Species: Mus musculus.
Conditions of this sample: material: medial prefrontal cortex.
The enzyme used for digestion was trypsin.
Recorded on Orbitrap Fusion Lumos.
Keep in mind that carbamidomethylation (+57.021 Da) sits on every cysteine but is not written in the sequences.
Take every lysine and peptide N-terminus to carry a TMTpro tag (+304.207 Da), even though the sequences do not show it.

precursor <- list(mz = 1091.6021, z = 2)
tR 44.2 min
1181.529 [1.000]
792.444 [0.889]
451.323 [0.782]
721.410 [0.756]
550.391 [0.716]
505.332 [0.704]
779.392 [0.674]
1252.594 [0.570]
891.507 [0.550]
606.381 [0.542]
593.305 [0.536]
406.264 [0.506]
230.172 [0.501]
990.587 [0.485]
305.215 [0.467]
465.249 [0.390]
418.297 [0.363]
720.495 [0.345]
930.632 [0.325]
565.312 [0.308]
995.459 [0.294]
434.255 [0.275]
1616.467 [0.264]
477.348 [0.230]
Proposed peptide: CQWSEADAPLAVVK - confident
Modified residues: only the fixed ones
Elemental formula: C85[13C]14H158N20[15N]4O28S
Calculated monoisotopic mass: 2181.1749 Da
Error: +6.7 ppm
Bonds covered: 9 of 13
Neutral mass: 2181.190 Da
Order not shown by the fragments: S4-E5, A6-D7, P9-L10, A11-V12
Labelled peaks: 451.323: y1; 550.391: y2; 720.495: y4; 930.632: y6; 465.249: b1; 593.305: b2; 779.392: b3; 995.459: b5; 1181.529: b7; 565.312: a2; 305.215: intact tag